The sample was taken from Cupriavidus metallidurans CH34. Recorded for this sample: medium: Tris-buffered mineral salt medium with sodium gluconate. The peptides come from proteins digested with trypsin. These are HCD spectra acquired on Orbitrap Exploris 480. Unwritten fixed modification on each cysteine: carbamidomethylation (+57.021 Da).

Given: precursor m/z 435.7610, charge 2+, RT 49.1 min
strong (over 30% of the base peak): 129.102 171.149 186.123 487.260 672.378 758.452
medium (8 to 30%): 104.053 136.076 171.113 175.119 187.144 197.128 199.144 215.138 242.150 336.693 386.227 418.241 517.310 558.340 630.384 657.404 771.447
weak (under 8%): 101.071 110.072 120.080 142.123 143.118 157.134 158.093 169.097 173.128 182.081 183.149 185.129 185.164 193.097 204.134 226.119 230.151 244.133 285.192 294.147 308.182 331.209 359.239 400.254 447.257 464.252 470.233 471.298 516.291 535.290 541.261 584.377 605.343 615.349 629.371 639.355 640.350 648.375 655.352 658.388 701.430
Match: VVGKPQSR - very strong, 99%
Modified residues: none
Calculated mass: 869.5083 Da
Backbone bonds with an ion: 5 of 7
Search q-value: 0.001
Protein match: Glutamate and aspartate transporter subunit periplasmic-binding component of ABC superfamily (gltI, Q1LRE1)
Organism: Cupriavidus metallidurans
Measured neutral mass: 869.507 Da
Peptide ends: one end was not made by the enzyme
Stretches of unproven order: P5-S7
What each peak is:
* 101.071 = imm(Q)
* 158.093 = y1-NH3
* 171.149 = a2
* 175.119 = y1
* 186.123 = internal GK
* 199.144 = b2
* 226.119 = internal PQ
* 244.133 = y4++
* 285.192 = internal VGK
* 308.182 = y5++
* 336.693 = y6++
* 386.227 = y7++
* 470.233 = y4-NH3
* 487.260 = y4
* 615.349 = y5
* 655.352 = y6-NH3
* 672.378 = y6
* 771.447 = y7